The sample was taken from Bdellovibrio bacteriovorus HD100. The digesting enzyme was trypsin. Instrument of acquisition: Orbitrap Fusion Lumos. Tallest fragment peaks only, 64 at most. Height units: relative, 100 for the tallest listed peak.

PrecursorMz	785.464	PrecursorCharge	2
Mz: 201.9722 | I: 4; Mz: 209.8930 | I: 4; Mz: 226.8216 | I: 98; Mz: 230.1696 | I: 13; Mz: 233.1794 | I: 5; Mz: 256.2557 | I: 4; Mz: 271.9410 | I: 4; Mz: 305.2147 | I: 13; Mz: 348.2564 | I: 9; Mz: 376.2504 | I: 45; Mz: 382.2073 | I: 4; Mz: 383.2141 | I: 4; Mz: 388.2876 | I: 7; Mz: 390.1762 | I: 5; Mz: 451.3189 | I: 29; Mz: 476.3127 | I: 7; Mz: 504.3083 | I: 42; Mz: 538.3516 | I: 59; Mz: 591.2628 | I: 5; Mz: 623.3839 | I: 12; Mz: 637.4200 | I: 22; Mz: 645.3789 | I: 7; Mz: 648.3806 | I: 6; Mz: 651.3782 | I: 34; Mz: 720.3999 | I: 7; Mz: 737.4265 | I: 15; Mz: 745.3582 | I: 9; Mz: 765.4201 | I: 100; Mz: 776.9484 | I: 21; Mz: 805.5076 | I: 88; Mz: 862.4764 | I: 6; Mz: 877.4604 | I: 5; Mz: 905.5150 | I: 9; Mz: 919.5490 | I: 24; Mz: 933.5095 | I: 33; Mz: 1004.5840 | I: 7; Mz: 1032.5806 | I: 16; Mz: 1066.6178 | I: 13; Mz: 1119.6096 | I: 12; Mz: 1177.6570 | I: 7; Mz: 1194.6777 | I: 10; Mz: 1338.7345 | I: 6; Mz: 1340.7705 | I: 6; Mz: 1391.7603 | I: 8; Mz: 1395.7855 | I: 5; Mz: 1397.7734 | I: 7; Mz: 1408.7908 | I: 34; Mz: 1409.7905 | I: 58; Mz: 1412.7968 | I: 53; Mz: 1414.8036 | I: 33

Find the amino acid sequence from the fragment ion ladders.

The precursor's neutral mass is 1568.913 Da, given m/z 785.464 and charge 2+.

y series (read from the C-terminus; start 19.018, water plus a proton):
y1 451.3189: +432.3011 = K(+304.21)
y2 538.3516: +87.0327 = S
y3 637.4200: +99.0684 = V
y5 805.5076: +168.0876 = tentatively A + P, order unknown
y6 919.5490: +114.0414 = N
y7 1066.6178: +147.0688 = F
y8 1194.6777: +128.0599 = Q
Going from the last y ion to the whole peptide (MH+): 375.24 = A with the terminal +304.21

Here is the b series, read from the N-terminus and starting from a proton (1.007):
b1 376.2504: +375.2431 = A with the terminal +304.21
b2 504.3083: +128.0579 = Q
b3 651.3782: +147.0699 = F
b4 765.4201: +114.0419 = N
b5 862.4764: +97.0563 = P
b6 933.5095: +71.0331 = A
b7 1032.5806: +99.0711 = V
b8 1119.6096: +87.0290 = S
From the last b ion to the whole peptide (MH+ - H2O): 432.30 = K(+304.21)

The matched sequence, [+304.2071]-AQFNPAVSK[+304.2071], has a theoretical mass of 1568.917 Da.

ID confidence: 99%
Assignments:
451.3189	y1
538.3516	y2
637.4200	y3
805.5076	y5
919.5490	y6
1066.6178	y7
1194.6777	y8
376.2504	b1
504.3083	b2
651.3782	b3
765.4201	b4
862.4764	b5
933.5095	b6
1032.5806	b7
1119.6096	b8
1177.6570	y8-NH3
348.2564	a1
476.3127	a2
623.3839	a3
737.4265	a4
905.5150	a6
1004.5840	a7
776.9484	p-NH3 2+
382.2073	int(NPAV)
390.1762	int(QFN)
305.2147	intact tag